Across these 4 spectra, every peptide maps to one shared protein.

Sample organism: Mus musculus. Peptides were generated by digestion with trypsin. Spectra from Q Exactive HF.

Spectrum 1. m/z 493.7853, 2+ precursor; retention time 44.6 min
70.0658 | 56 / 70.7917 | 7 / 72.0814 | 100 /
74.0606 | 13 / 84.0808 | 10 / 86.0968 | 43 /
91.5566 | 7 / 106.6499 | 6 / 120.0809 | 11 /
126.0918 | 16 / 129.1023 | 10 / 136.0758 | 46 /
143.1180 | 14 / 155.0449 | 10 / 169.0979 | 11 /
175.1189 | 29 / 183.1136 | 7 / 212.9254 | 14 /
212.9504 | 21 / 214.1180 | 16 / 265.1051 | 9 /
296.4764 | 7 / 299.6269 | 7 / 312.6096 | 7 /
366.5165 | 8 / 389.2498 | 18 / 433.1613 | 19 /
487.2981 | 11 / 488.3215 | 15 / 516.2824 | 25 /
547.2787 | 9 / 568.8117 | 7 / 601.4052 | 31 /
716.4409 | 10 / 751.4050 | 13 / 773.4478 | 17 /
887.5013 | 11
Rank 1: VNGDLVTIR
Conf.: 99%
Labelled peaks: 72.0814 (imm V), 74.0606 (imm T), 86.0968 (imm L/I), 175.1189 (y1), 214.1180 (b2), 389.2498 (y3), 488.3215 (y4), 601.4052 (y5), 716.4409 (y6), 773.4478 (y7), 887.5013 (y8)

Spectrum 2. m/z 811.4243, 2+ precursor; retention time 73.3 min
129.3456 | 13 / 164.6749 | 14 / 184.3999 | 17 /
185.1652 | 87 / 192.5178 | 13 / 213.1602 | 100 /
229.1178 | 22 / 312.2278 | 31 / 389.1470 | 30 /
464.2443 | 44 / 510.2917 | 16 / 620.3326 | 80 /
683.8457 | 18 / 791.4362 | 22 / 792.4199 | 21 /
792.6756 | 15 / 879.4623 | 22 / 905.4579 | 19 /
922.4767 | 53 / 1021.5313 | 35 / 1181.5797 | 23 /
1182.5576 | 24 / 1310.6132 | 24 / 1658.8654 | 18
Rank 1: LVVEC(+57.02)VMK(+43.01)GVTSTR
Conf.: 90%
Labelled peaks: 185.1652 (a2), 213.1602 (b2), 229.1178 (int. VE), 312.2278 (b3), 389.1470 (int. VEC(+57.02)), 464.2443 (y4), 620.3326 (y6), 791.4362 (y7), 905.4579 (y8-NH3), 922.4767 (y8), 1021.5313 (y9), 1181.5797 (y10), 1310.6132 (y11)

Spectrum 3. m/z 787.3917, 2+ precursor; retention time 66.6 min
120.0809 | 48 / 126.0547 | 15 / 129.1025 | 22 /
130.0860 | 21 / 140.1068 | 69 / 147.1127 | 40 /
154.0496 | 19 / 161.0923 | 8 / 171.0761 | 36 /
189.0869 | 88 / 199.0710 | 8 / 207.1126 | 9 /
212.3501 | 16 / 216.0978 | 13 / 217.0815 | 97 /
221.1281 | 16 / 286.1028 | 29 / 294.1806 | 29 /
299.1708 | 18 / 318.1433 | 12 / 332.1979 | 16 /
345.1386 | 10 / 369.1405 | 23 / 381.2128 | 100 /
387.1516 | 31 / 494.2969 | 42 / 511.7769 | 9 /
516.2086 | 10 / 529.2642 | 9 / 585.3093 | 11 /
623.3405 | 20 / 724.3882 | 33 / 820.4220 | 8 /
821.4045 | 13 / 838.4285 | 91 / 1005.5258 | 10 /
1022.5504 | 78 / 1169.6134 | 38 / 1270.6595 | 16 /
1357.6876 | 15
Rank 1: SESTFK(+56.03)NTEISFK
Conf.: 90%
Labelled peaks: 120.0809 (imm F), 129.1025 (y1-H2O), 130.0860 (y1-NH3), 147.1127 (y1), 189.0869 (a2), 199.0710 (b2-H2O), 216.0978 (int. NT), 217.0815 (b2), 286.1028 (b3-H2O), 294.1806 (y2), 299.1708 (int. K(+56.03)N), 332.1979 (int. FK(+56.03)), 345.1386 (int. NTE), 381.2128 (y3), 387.1516 (b4-H2O), 494.2969 (y4), 511.7769 (y8++), 529.2642 (int. K(+56.03)NTE), 585.3093 (y9++), 623.3405 (y5), 724.3882 (y6), 820.4220 (y7-H2O), 821.4045 (y7-NH3), 838.4285 (y7), 1005.5258 (y8-NH3), 1022.5504 (y8), 1169.6134 (y9), 1270.6595 (y10), 1357.6876 (y11)

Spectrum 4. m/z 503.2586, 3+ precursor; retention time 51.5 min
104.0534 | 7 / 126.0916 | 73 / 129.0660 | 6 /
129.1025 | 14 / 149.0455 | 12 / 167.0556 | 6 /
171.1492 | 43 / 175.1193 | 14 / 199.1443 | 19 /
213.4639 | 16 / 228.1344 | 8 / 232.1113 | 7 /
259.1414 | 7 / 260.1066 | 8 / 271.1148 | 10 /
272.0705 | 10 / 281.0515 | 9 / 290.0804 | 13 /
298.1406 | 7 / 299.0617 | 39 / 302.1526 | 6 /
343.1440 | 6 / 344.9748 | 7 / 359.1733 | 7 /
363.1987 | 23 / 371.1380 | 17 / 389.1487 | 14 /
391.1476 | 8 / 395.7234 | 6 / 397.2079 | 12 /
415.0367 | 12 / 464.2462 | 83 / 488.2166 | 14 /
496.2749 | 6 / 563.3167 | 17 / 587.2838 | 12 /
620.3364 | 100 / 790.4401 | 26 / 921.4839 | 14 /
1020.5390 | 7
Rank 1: VVEC(+57.02)VMK(+42.01)GVTSTR
Conf.: 99%
Labelled peaks: 104.0534 (imm M), 126.0916 (imm K(ac)-NH3), 171.1492 (a2), 175.1193 (y1), 199.1443 (b2), 228.1344 (int. K(+42.01)G), 232.1113 (int. C(+57.02)V-CO), 259.1414 (y2-NH3), 260.1066 (int. C(+57.02)V), 272.0705 (int. EC(+57.02)-H2O), 290.0804 (int. EC(+57.02)), 302.1526 (int. MK(+42.01)), 359.1733 (int. MK(+42.01)G), 363.1987 (y3), 371.1380 (int. VEC(+57.02)-H2O), 389.1487 (int. VEC(+57.02)), 391.1476 (int. C(+57.02)VM), 395.7234 (y7++), 464.2462 (y4), 488.2166 (b4), 563.3167 (y5), 587.2838 (b5), 620.3364 (y6), 790.4401 (y7), 921.4839 (y8), 1020.5390 (y9)

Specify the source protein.
Fatty acid-binding protein, adipocyte (Fabp4, P04117).

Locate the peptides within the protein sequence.
VNGDLVTIR (45-53), SESTFKNTEISFK (54-66), LVVECVMKGVTSTR (114-127), VVECVMKGVTSTR (115-127).

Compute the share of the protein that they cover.
27% (36 of 132 residues).